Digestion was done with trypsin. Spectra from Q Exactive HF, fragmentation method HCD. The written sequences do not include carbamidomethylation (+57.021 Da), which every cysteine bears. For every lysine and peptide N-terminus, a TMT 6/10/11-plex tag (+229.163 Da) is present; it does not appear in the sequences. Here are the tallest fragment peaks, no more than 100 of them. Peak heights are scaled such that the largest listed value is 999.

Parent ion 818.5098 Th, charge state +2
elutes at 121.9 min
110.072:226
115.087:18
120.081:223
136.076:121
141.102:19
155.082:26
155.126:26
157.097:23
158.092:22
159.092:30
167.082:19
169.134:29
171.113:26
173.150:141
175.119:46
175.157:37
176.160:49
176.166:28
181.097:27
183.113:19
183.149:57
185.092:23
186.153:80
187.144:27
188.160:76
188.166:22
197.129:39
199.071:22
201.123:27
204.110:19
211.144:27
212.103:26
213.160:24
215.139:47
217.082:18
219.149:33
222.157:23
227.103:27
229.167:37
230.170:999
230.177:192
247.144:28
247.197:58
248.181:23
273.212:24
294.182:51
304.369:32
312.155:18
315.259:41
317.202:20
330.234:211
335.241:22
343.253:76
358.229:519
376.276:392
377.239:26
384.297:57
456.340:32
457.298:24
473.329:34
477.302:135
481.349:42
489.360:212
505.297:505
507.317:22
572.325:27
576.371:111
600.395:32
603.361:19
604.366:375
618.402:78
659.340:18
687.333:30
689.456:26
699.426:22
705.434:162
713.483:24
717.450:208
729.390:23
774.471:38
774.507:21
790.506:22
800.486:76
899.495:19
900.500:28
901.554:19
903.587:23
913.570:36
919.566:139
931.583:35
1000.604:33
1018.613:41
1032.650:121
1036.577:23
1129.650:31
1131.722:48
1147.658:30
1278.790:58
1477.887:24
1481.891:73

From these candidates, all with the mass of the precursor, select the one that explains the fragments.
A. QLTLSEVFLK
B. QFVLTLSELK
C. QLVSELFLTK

B fits best. Matched b and y ions by option: 6 for A, 15 for B and 3 for C.

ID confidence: very strong
Peak labels: 230.170 is whole tag; 358.229 is b_1; 505.297 is b_2; 376.276 is y_1; 604.366 is b_3; 120.081 is immonium F; 489.360 is y_2; 330.234 is a_1; 717.450 is b_4; 705.434 is y_4; 919.566 is y_6; 477.302 is a_2; 1032.650 is y_7; 576.371 is a_3; 618.402 is y_3; 800.486 is b_5-H2O; 1278.790 is y_9; 1131.722 is y_8; 215.139 is int. LT; 1018.613 is b_7; 197.129 is int. LT-H2O; 913.570 is b_6-H2O; 931.583 is b_6; 1000.604 is b_7-H2O; 219.149 is int. FV-CO; 600.395 is y_3-H2O; 1129.650 is b_8-H2O; 1147.658 is b_8; 247.144 is int. FV; 201.123 is int. LS; 187.144 is int. LT-CO; 689.456 is a_4; 213.160 is int. VL; 903.587 is a_6; 199.071 is int. SE-H2O; 183.113 is int. LS-H2O; 901.554 is y_6-H2O; 217.082 is int. SE